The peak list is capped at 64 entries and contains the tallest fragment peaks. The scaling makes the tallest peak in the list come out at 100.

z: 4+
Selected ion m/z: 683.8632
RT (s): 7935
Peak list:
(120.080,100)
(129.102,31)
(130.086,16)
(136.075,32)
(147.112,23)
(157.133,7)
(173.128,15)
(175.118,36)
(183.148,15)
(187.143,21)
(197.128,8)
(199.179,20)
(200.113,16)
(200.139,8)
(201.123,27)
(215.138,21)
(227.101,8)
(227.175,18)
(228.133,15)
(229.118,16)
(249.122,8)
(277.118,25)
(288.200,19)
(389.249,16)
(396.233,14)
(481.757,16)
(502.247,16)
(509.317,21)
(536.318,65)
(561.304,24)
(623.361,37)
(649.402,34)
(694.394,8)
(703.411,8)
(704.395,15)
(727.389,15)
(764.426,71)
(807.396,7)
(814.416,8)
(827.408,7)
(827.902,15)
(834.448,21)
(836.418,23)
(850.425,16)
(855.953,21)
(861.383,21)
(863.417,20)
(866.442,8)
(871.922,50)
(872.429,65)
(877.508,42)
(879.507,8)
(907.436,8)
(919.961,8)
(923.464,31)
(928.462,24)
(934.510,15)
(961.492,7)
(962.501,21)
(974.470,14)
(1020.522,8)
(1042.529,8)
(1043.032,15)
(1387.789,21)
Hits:
  (+43.01)-RPVINAGDGVGEHPTQALLDIFTIR | high, 99%
PTMs: carbamylation on the N-terminus; Monoisotopic mass: 2731.4406 Da; Backbone bonds with an ion: 18 of 24; Protein: Multifunctional protein CAD (CAD, P27708); Residues: 2040-2064; Protein's organism: Homo sapiens; Neutral mass: 2731.424 Da; Order not shown by the fragments: P2-V3, G7-D8, G11-H13, P14-Q16
Peaks accounted for: Imm-F (120.080); y6 (764.426); y4 (536.318); b17++ isotope (872.429); b17++ (871.922); y7 (877.508); b5 (623.361); y1 (175.118); y5 (649.402); b9 (923.464); internal-LD-CO (201.123); b18++ (928.462); b16++ (836.418); internal-TI (215.138); y12 (1387.789); internal-TI-CO (187.143); b4 (509.317); y15++ (855.953); b17-NH3++ (863.417); internal-LL-CO (199.179); y2 (288.200); internal-LL (227.175); internal-LD (229.118); b1 (200.113); y3 (389.249); b20++ isotope (1043.032); internal-IN (228.133); b16-NH3++ (827.902); b3 (396.233); internal-PV (197.128); internal-FT (249.122); b6 (694.394); internal-IN-CO (200.139); b20++ (1042.529); b18-NH3++ (919.961); b8 (866.442); b16-H2O++ (827.408)

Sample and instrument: The sample comes from Homo sapiens. Experimental condition: run type: fraction series; strain: HEK293; material: cells; dose: 1 mg peptide; fraction: 02. The digesting enzyme was trypsin. Fragmentation mode: HCD.